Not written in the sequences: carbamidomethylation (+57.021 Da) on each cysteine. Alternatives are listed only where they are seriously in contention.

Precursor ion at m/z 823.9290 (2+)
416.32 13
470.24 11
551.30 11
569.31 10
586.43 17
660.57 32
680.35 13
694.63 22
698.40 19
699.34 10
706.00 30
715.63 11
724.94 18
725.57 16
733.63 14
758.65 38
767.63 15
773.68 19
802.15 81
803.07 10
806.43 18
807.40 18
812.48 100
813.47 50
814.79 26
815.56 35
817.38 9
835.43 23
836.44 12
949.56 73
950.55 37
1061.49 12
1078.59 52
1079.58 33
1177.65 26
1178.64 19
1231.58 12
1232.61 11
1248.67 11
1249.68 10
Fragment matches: y3+ at 416.32 | y5+ at 586.43 | y7+ at 812.48 | y8+ at 949.56 | y9+ at 1078.59 | y10+ at 1177.65 | y11+ at 1248.67 | y12++ at 660.57 | y13++ at 724.94 | y14++ at 773.68 | b5+ at 470.24 | b6+ at 569.31 | b7+ at 698.40 | b8+ at 835.43 | b10+ at 1061.49 | b12+ at 1231.58 | b13++ at 694.63 | b14++ at 758.65 | b6-H2O+ at 551.30 | b7-H2O+ at 680.35 | b8-H2O+ at 817.38 | parent-H2O++ at 814.79 | b7+ iso1 at 699.34 | y7+ iso1 at 813.47 | b8+ iso1 at 836.44 | y8+ iso1 at 950.55 | y9+ iso1 at 1079.58 | y10+ iso1 at 1178.64 | b12+ iso1 at 1232.61 | y11+ iso1 at 1249.68
Shortlist:
- TPEAAVEHPEAVRQL, 99%
Formula: C71H115N21O24 | Theoretical neutral mass: 1645.8424 Da | Matched intensity: 75% | Species: Homo sapiens | Residues the ladder does not order: P9-E10, A11-V12

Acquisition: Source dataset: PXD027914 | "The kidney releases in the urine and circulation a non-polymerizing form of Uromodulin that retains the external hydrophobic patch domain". Taxon: Homo sapiens. Sample conditions: method: Orbitrap Fusion Lumos, chymotrypsin digest, CID. Protein digestion was performed with chymotrypsin. For these spectra the fragmentation method was CID. Fragments were measured at unit resolution, so match them within 0.5 m/z.